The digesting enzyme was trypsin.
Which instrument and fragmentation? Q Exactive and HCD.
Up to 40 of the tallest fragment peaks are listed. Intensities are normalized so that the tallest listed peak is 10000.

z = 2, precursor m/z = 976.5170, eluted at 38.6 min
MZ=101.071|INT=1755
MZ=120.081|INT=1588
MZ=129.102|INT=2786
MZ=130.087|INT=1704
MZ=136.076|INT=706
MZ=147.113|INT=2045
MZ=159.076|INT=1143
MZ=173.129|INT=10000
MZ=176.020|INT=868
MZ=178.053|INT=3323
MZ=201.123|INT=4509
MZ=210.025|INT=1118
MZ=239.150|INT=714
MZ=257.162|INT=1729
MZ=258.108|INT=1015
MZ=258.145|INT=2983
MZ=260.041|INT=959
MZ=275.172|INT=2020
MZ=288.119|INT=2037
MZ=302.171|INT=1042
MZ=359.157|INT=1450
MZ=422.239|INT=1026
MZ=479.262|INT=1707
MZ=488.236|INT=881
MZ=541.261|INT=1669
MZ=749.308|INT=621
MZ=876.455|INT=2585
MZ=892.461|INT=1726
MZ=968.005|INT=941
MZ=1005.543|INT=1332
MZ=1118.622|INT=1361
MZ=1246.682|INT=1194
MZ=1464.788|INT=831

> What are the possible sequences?
#1 TVTGEAFQLIREQGFQK, probability 0.99

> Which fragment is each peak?
173.129	a2
201.123	b2
258.145	y2-NH3
129.102	y1-H2O
876.455	y15(2+)
147.113	y1
288.119	int(TGE)
275.172	y2
101.071	imm Q
257.162	y2-H2O
892.461	y7
479.262	y4
130.087	y1-NH3
541.261	b6-H2O
120.081	imm F
359.157	int(TGEA)
1118.622	y9
1005.543	y8
1246.682	y10
159.076	int(TG)
302.171	b3
422.239	y3
258.108	int(EQ)
968.005	p-NH3(2+)
488.236	b5
1464.788	y12